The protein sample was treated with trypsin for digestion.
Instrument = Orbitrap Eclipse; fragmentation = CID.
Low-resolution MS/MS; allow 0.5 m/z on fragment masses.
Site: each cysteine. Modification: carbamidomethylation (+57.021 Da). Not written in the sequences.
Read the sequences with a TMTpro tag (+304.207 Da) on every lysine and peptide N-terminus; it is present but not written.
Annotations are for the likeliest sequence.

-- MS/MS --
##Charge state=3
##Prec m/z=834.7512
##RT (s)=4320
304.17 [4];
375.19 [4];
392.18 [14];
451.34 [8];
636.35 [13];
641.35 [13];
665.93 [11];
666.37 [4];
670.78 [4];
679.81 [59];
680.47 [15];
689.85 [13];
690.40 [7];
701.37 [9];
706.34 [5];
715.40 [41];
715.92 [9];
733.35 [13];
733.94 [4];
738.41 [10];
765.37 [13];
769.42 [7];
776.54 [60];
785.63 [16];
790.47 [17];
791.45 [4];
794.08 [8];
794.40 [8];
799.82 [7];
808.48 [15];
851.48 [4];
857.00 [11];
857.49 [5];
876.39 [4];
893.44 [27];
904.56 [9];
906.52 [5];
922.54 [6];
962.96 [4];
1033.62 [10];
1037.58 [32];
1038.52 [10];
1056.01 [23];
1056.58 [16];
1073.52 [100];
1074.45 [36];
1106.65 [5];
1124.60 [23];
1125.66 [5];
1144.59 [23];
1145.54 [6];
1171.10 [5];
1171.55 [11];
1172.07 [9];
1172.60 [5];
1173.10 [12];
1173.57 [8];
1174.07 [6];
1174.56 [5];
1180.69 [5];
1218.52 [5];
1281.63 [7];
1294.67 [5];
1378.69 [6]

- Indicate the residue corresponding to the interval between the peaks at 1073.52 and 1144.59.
  The spacing comes out at 71.07. That corresponds to alanine (A), residue mass 71.04.

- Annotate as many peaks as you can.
  392.18 [y3]; 790.47 [y7]; 1073.52 [y10]; 1144.59 [y11]; 1281.63 [y12]; 641.35 [y12++]; 1378.69 [y13]; 689.85 [y13++]; 733.35 [y14++]; 738.41 [b4]; 851.48 [b5]; 922.54 [b6]; 1037.58 [b7]; 1124.60 [b8]; 679.81 [b10++]; 715.40 [b11++]; 857.00 [b14++]; 906.52 [b15++]; 962.96 [b16++]; 1056.01 [b18++]; 375.19 [y3-NH3]; 904.56 [b6-H2O]; 1106.65 [b8-H2O]; 706.34 [b11-H2O++]; 791.45 [y7 isotope]; 1038.52 [b7 isotope]; 1074.45 [y10 isotope]; 1125.66 [b8 isotope]; 1145.54 [y11 isotope]

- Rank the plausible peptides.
  AFSQLADSPHAPADVIADCGR
P(correct): 99%

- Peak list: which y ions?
  y3, y7, y10, y11, y12, y13 and y14.